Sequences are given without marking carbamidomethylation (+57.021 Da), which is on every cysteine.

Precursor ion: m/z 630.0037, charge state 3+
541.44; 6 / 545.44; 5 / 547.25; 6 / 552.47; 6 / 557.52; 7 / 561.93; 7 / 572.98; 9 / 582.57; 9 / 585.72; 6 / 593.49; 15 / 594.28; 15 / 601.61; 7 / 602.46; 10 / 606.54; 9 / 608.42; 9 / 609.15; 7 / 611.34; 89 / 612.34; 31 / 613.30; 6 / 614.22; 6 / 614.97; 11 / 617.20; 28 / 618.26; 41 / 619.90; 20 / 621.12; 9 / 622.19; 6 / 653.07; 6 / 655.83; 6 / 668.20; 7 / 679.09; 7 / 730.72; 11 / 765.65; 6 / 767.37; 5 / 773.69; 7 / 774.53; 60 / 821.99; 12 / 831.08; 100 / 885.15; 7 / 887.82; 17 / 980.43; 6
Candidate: LNLSCIHSPVVNELMR(+6.02) (moderate, 75%)
Observed mass: 1886.989 Da
Ions assigned: y12(2+) 730.72, y6 767.37, y13(2+) 774.53, y14-H2O(2+) 821.99, y14(2+) 831.08, y15(2+) 887.82

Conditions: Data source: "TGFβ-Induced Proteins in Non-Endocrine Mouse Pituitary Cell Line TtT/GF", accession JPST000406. The sample analysed here came from Mus musculus. The protease used was trypsin. Instrument | LTQ Orbitrap. MS2 resolution: low (0.5 m/z tolerance).